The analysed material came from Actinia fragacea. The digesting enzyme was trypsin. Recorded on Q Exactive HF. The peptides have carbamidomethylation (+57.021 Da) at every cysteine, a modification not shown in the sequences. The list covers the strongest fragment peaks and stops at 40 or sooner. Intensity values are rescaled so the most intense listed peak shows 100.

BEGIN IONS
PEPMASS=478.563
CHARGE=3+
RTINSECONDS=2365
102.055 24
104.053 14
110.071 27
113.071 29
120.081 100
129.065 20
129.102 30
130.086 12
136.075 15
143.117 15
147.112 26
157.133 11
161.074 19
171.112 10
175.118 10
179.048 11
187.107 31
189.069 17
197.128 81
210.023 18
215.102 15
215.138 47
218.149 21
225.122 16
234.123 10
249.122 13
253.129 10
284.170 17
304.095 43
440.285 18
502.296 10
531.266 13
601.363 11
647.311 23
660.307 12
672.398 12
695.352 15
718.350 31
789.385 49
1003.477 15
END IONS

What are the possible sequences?
EIGMDVAASEFHK
Assignment confidence: 99%
Also possible: n/a

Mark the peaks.
- 120.081: imm. F
- 789.385: y7
- 215.138: a2
- 304.095: GMD internal
- 718.350: y6
- 187.107: DV-CO internal
- 129.102: y1-H2O
- 110.071: imm. H
- 147.112: y1
- 102.055: a1
- 647.311: y5
- 161.074: GM-CO internal
- 189.069: GM internal
- 284.170: y2
- 225.122: b2-H2O
- 215.102: DV internal
- 1003.477: y9
- 143.117: IG-CO internal
- 104.053: imm. M
- 130.086: y1-NH3
- 171.112: IG internal

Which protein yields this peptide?
Enolase (LOC116297526, A0A6P8I1G4, Actinia tenebrosa), residues 287 to 299.